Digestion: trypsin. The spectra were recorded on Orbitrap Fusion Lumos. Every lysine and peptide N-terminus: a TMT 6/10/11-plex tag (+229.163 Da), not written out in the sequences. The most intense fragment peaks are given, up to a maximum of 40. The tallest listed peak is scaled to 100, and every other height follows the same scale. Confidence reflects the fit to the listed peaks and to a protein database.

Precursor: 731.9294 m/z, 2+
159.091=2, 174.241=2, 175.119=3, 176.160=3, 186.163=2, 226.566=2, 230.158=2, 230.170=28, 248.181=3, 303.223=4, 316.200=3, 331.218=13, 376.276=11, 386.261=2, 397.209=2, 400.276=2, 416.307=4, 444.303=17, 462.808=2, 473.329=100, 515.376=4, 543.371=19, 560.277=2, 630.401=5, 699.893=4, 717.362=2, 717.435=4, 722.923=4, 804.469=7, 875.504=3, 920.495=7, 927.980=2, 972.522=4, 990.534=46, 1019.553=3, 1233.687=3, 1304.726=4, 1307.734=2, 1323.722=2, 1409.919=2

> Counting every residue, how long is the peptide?
Residue count: 10.

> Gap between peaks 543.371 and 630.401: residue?
The spacing of 87.030 matches serine (S), whose residue mass is 87.032.

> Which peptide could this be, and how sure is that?
TLVSSSADPK 0.99

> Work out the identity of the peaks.
- intact tag, 230.17
- a1, 303.22
- b1, 331.22
- y1, 376.28
- a2, 416.31
- b2, 444.30
- y2, 473.33
- a3, 515.38
- b3, 543.37
- b4, 630.40
- b5, 717.44
- precursor-H2O(2+), 722.92
- b6, 804.47
- b7, 875.50
- y7, 920.50
- b8-H2O, 972.52
- b8, 990.53
- y8, 1019.55

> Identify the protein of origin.
Neutral alpha-glucosidase AB (GANAB, A0A8C0MBF0), residues 893 to 902.

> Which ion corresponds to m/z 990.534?
m/z 990.534, ion b8, the first 8 residues (TLVSSSAD), charge 1+.

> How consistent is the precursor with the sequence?
theoretical_mz=731.9295; error=-0.1 ppm.

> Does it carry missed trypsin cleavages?
No, none.